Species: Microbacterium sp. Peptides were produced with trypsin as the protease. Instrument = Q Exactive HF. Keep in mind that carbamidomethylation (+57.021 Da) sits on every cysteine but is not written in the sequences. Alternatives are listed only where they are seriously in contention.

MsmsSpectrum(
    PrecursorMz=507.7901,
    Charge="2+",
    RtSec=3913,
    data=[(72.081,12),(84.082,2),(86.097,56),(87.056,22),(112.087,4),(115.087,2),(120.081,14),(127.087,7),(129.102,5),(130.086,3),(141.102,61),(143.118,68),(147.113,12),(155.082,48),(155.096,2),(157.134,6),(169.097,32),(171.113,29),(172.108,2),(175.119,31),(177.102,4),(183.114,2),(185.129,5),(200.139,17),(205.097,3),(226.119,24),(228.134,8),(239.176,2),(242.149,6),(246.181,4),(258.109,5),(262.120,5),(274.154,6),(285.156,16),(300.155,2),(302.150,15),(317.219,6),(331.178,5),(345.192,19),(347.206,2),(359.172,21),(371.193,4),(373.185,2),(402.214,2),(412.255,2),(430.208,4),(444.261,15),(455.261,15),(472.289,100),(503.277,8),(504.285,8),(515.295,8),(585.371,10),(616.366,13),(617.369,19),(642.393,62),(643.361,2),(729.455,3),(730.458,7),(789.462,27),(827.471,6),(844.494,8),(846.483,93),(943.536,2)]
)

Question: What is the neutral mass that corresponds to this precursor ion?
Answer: 1013.566 Da, found by subtracting 1.00728 from the m/z and multiplying the difference by 2.

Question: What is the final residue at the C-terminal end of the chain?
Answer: Arginine (R).

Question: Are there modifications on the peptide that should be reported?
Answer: No reportable modification.

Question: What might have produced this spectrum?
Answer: APGFGIPSLR
Probability: 0.99

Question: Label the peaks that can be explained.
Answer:
mz,ion
86.097,imm(L/I)
112.087,imm(R-NH3)
120.081,imm(F)
127.087,internal-PG-CO
141.102,a_2
155.082,internal-PG
169.097,b_2
175.119,y_1
177.102,internal-GF-CO
205.097,internal-GF
226.119,b_3
262.120,internal-GFG
302.150,internal-PGF
345.192,a_4
359.172,internal-PGFG
373.185,b_4
402.214,a_5
430.208,b_5
455.261,y_4-NH3
472.289,y_4
585.371,y_5
642.393,y_6
789.462,y_7
846.483,y_8
943.536,y_9
Likely co-fragmented peptide: GLNILADAVK [z=2] - y_1 147.113, b_2 171.113, y_2 246.181, b_3 285.156, y_3 317.219, y_6 616.366, y_7 729.455